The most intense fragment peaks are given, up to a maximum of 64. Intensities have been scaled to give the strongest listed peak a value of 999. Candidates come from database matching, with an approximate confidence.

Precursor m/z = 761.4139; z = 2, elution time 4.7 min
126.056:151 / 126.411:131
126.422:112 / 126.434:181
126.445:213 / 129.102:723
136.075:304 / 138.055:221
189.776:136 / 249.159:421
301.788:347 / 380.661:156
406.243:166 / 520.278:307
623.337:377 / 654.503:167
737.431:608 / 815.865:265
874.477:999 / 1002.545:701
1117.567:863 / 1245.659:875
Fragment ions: 737.431 -> y6+; 874.477 -> y7+; 1002.545 -> y8+; 1117.567 -> y9+; 1245.659 -> y10+; 623.337 -> y10++; 520.278 -> b4+; 129.102 -> y1-H2O+; 249.159 -> a2+; 136.075 -> imm. Y
Hits:
1) YIKDQHSAYLRK, probability 90%
Modifications: none; Theoretical neutral mass: 1520.8100 Da; Precursor error: +2.2 ppm; Explained intensity: 73%; Bonds covered: 5 of 11; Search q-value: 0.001; Protein: Septin-type G domain-containing protein (SMACR_07250, A0A8S8ZL70); Protein positions: 118-129; Taxon: Sordaria macrospora

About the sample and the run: The sample originates from Sordaria macrospora. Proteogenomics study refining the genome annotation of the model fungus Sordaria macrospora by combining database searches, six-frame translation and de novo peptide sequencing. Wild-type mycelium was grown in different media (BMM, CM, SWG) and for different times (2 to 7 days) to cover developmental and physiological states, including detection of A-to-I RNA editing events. The digesting enzyme was trypsin.